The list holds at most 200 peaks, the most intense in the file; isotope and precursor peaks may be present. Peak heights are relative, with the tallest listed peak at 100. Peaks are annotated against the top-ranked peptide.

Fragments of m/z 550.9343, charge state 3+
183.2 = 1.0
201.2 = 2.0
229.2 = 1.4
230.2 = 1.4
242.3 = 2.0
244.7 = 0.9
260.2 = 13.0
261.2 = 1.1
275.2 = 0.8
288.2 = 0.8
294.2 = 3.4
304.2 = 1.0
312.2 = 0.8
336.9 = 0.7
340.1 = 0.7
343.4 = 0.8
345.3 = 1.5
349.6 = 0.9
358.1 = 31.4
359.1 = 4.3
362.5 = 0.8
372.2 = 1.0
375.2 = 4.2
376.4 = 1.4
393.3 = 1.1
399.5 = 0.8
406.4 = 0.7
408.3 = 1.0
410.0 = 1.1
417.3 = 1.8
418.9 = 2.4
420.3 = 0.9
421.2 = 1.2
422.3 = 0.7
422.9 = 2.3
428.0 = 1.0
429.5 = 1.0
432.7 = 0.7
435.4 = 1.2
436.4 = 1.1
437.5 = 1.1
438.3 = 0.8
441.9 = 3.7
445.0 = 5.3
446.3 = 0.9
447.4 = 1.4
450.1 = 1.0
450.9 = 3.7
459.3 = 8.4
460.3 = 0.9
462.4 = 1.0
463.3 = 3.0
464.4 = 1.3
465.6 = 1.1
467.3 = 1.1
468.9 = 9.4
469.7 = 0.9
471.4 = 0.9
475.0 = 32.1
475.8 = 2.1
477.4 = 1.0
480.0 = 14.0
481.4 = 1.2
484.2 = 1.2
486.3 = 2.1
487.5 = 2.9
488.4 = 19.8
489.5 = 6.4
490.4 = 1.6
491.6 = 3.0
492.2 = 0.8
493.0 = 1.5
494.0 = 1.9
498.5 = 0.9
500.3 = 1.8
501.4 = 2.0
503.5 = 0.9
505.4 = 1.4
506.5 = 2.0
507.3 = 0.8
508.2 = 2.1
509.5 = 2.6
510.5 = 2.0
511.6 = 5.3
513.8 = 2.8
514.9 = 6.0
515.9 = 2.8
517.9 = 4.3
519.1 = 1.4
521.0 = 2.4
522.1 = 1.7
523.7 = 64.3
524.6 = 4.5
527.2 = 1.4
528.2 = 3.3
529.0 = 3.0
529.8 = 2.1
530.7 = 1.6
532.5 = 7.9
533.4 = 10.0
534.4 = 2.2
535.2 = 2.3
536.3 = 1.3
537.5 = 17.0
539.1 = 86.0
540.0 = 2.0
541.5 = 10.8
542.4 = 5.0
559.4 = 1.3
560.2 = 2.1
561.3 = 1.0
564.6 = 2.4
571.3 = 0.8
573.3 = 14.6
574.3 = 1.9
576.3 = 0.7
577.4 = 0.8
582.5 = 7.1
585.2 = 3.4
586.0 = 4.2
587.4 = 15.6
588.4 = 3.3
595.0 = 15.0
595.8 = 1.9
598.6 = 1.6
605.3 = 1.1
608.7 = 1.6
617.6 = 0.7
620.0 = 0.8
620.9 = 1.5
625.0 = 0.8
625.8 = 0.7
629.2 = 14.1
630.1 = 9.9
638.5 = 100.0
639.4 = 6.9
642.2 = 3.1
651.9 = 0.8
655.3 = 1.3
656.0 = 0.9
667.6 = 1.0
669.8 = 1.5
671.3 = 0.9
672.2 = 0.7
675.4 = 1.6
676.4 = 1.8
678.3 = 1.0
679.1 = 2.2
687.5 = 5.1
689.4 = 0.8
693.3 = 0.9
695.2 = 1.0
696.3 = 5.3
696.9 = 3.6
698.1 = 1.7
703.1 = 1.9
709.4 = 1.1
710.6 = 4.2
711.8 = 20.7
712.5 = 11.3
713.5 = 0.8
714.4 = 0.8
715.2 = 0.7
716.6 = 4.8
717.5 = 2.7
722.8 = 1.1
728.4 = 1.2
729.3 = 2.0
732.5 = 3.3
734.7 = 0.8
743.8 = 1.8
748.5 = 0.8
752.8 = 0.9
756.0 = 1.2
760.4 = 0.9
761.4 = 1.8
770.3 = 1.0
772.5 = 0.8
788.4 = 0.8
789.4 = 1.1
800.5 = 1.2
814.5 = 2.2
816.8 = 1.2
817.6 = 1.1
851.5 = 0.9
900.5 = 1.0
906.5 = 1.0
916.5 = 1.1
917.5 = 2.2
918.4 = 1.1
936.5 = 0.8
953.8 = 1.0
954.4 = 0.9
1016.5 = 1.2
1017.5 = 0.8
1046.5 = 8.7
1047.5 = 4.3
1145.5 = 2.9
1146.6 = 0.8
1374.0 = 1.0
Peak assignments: [(260.2, "y2"), (375.2, "y3"), (488.4, "y4"), (587.4, "y5"), (716.6, "y6"), (422.9, "y7++"), (480.0, "y8++"), (537.5, "y9++"), (595.0, "y10++"), (638.5, "y11++"), (711.8, "y12++"), (475.0, "y12+++"), (463.3, "b4"), (582.5, "b10++"), (242.3, "y2-H2O"), (560.2, "b5-H2O"), (459.3, "b8-H2O++"), (1046.5, "b9-H2O"), (523.7, "b9-H2O++"), (1145.5, "b10-H2O"), (573.3, "b10-H2O++"), (201.2, "a2"), (358.1, "b3-H2O or y3-NH3"), (376.4, "y3 isotope"), (489.5, "y4 isotope"), (561.3, "b5-H2O isotope"), (588.4, "y5 isotope"), (717.5, "y6 isotope"), (1047.5, "b9-H2O isotope"), (1146.6, "b10-H2O isotope")]
Possible peptides:
1. EVM[Oxidation]SDDNKEVLDIK 99%
PTMs: oxidation on M3; Formula: C68H115N17O28S; Monoisotopic mass: 1649.7818 Da; Precursor mass error: -0.5 ppm; Share of listed intensity explained: 50%; Bond coverage: 11 of 13; Neutral mass: 1649.781 Da; Stretches of unproven order: E1-V2, I13-K14

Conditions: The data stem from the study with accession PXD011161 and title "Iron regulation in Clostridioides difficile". Sample origin: Clostridioides difficile 050-P50-2011. Recorded for this sample: material: cells (cytoplasmic proteome); genotype: wild type; treatment: high iron; dose: 15 µM iron; time: exponential growth phase; medium: Clostridium difficile minimal medium (CDMM). The proteins were cleaved with trypsin. Spectra were recorded on LTQ Orbitrap Elite using CID fragmentation. Fragment m/z values are accurate only to about 0.5.